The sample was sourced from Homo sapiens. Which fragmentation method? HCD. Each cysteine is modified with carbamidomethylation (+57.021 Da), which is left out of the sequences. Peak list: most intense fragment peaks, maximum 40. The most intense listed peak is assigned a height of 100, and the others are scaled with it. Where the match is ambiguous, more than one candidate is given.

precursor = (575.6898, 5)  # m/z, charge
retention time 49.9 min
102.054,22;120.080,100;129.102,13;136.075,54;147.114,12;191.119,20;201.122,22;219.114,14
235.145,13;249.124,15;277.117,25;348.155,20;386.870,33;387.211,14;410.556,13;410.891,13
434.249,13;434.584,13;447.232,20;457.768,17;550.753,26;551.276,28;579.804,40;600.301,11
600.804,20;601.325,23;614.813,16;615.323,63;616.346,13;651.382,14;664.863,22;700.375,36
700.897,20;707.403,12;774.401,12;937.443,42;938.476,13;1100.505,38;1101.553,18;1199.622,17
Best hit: KLELVHHGPM[Oxidation]AVAFEVYDDFLHYK
P(correct): 0.90
Mods: oxidation on M10; Share of listed intensity explained: 71%; From protein: Dipeptidyl peptidase 1 (CTSC, P53634); Organism: Homo sapiens; Residues the ladder does not order: K1-G8, P9-M10, F14-E15, D18-L21, H22-Y23
Marked peaks:
immonium E	102.054
immonium F	120.080
y1-H2O	129.102
immonium Y	136.075
y1	147.114
internal-AF-CO	191.119
internal-AF	219.114
internal-FE-CO	249.124
internal-FE	277.117
internal-AFE	348.155
b10+++	386.870
b11+++	410.556
b11+++ 13C	410.891
y3	447.232
b8++	457.768
y8++	550.753
b10++	579.804
y9++	600.301
b11++	615.323
b12++	664.863
b13++	700.375
y7	937.443
y8	1100.505